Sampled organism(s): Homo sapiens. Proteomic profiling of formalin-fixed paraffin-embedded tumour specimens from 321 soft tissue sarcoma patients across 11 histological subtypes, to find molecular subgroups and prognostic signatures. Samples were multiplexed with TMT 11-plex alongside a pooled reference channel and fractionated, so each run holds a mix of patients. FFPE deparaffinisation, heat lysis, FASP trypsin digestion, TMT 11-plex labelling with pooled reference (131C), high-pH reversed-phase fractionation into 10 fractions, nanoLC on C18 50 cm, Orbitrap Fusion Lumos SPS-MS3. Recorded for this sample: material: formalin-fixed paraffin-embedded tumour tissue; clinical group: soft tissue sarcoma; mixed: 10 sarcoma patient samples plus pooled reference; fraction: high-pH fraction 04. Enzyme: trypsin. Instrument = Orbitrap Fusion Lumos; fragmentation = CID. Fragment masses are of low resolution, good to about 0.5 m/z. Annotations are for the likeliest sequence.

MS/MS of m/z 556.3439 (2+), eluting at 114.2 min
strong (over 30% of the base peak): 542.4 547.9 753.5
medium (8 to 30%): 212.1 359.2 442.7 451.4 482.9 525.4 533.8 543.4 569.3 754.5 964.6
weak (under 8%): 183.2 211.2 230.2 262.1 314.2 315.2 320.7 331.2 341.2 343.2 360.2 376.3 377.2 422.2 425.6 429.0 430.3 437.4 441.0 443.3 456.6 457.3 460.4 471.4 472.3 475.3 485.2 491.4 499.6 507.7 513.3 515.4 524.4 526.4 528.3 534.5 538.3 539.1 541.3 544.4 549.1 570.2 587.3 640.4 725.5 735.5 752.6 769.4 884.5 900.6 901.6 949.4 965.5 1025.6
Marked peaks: 753.5 y7 | 377.2 y7++ | 569.3 b3 +(+229.16)-EIP | 525.4 y5-H2O | 331.2 a1 | 359.2 y3 or b1 | 570.2 b3 M+1 | 754.5 y7 M+1
Assignment: (+229.16)-EIPAIPSR
Estimated confidence: more likely than not
Not ruled out: (+229.16)-EPIAIPSR - less likely